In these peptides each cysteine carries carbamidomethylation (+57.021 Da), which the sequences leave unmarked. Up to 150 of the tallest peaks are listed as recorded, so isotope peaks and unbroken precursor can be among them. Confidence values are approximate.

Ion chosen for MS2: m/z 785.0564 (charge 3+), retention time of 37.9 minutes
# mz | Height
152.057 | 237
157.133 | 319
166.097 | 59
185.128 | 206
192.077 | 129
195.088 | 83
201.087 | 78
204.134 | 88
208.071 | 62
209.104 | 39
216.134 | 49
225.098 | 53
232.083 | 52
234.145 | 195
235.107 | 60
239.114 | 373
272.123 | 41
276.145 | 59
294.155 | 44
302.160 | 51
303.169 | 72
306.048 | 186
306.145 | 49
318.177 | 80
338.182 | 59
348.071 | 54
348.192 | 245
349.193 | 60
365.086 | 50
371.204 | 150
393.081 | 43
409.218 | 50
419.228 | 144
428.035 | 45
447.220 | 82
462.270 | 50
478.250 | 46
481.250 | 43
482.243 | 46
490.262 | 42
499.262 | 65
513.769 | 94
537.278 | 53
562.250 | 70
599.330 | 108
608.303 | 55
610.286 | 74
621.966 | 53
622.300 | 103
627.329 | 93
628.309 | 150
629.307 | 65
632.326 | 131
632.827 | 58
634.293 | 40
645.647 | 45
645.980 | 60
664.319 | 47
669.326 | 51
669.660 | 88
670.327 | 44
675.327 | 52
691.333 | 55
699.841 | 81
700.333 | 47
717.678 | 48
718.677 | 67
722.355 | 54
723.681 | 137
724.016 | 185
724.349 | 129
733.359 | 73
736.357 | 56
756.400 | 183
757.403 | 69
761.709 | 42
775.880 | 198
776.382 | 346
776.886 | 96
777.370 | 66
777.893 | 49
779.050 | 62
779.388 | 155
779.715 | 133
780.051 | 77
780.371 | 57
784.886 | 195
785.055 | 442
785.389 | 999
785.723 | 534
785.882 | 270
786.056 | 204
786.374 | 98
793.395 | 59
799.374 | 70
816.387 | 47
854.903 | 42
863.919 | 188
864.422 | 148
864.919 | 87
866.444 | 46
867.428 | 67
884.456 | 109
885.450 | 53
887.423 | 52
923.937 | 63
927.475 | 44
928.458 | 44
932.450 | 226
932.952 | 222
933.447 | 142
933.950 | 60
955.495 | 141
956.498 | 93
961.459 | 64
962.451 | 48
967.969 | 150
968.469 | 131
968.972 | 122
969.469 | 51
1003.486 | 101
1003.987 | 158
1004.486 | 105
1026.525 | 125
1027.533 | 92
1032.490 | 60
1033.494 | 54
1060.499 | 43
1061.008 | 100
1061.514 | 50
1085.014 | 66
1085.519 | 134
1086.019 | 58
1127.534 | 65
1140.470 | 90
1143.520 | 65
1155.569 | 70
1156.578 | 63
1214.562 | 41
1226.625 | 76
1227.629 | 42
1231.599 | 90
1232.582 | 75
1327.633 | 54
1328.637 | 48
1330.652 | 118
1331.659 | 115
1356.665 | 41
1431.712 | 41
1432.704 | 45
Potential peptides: {"ALYAAHGDKAEAEAAQKEQHSK": "99%"}
Modified residues: none
Molecular formula: C100H157N31O35
Calculated mass: 2352.1458 Da
Matched intensity: 62%
Protein: Uncharacterized protein (SPO1438, Q5LTH6)
Species: Ruegeria pomeroyi
Measured neutral mass: 2352.147 Da
Residues whose order the peaks leave open: A1-L2, G7-D8, A10-E11, S21-K22
Peaks accounted for: 234.145 is y2 | 371.204 is y3 | 499.262 is y4 | 628.309 is y5 | 756.400 is y6 | 884.456 is y7 | 955.495 is y8 | 478.250 is y8++ | 1026.525 is y9 | 513.769 is y9++ | 1155.569 is y10 | 1226.625 is y11 | 863.919 is y16++ | 932.450 is y17++ | 967.969 is y18++ | 1003.486 is y19++ | 1085.014 is y20++ | 723.681 is y20+++ | 185.128 is b2 | 348.192 is b3 | 419.228 is b4 | 490.262 is b5 | 627.329 is b6 | 799.374 is b8 | 927.475 is b9 | 1127.534 is b11 | 1327.633 is b13 | 664.319 is b13++ | 699.841 is b14++ | 1060.499 is b20++ | 216.134 is y2-H2O | 481.250 is y4-H2O | 610.286 is y5-H2O | 306.145 is y5-NH3++ | 866.444 is y7-H2O | 867.428 is y7-NH3 | 669.326 is y12-H2O++ | 923.937 is y17-NH3++ | 157.133 is a2 | 462.270 is a5 | 599.330 is a6 | 779.050 is prec-H2O+++ | 779.388 is prec-NH3+++ | 785.055 is prec+++ | 195.088 is internal HG | 201.087 is internal AE | 209.104 is internal AH | 225.098 is internal HS | 235.107 is internal YA | 272.123 is internal AEA | 349.193 is b3 iso1 | 629.307 is y5 iso1 | 724.016 is y20+++ iso1 | 724.349 is y20+++ iso2 | 757.403 is y6 iso1 | 779.715 is prec-NH3+++ iso1 | 780.051 is prec-NH3+++ iso2 | 785.389 is prec+++ iso1 | 785.723 is prec+++ iso2 | 786.056 is prec+++ iso3 | 864.422 is y16++ iso1 | 864.919 is y16++ iso2 | 932.952 is y17++ iso1 | 933.447 is y17++ iso2 | 933.950 is y17++ iso3 | 956.498 is y8 iso1 | 968.469 is y18++ iso1 | 968.972 is y18++ iso2 | 969.469 is y18++ iso3 | 1003.987 is y19++ iso1 | 1004.486 is y19++ iso2 | 1027.533 is y9 iso1 | 1061.008 is b20++ iso1 | 1061.514 is b20++ iso2 | 1085.519 is y20++ iso1 | 1086.019 is y20++ iso2 | 1156.578 is y10 iso1 | 1227.629 is y11 iso1 | 1328.637 is b13 iso1
Looks chimeric with: HTVAQANATLDENGK/2 at m/z 784.88, with 204.134 is y2 | 239.114 is b2 | 318.177 is y3 | 338.182 is b3 | 409.218 is b4 | 447.220 is y4 | 537.278 is b5 | 562.250 is y5 | 675.327 is y6 | 722.355 is b7 | 776.382 is y7 | 793.395 is b8 | 961.459 is y9 | 1032.490 is y10 | 1231.599 is y12 | 1330.652 is y13 | 1431.712 is y14

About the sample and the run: Species listed for the study: Alteromonas macleodii and Ruegeria pomeroyi DSS-3. Conditions of this sample: strain: DSS-3; material: cells; medium: glucose + acetate. The enzyme used for digestion was trypsin. MS instrument: Orbitrap Fusion.